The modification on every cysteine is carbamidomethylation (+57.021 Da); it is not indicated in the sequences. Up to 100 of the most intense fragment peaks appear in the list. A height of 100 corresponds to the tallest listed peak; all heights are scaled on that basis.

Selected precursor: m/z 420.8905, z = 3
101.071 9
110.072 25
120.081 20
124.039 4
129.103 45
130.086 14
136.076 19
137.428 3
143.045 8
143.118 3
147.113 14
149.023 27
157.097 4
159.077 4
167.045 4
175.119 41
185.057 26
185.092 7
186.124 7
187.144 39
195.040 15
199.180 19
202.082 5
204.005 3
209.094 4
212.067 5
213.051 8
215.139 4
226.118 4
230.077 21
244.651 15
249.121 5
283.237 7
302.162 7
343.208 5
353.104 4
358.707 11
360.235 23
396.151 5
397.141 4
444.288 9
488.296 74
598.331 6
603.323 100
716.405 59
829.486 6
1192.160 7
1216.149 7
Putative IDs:
1) DNTTIIDGAGKR - secure
Modifications: none
Chemical formula: C51H89N17O20
Explained intensity: 56%
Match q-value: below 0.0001
Precursor neutral mass: 1259.650 Da
Order taken from the database: D1-N2, G8-A9, G10-K11
Annotation: y6 at 603.32, y5 at 488.30, y7 at 716.41, y1 at 175.12, TI-CO internal at 187.14, y3 at 360.24, b2 at 230.08, y5^2+ at 244.65, y7^2+ at 358.71, b2-NH3 at 213.05, GK internal at 186.12, y6^2+ at 302.16, y8 at 829.49, y3-NH3 at 343.21, b2-H2O at 212.07, a2 at 202.08, TI internal at 215.14

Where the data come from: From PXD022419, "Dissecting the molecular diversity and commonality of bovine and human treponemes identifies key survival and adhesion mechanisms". Sample details: material: cell pellet. Digestion: trypsin. Instrument = Q Exactive.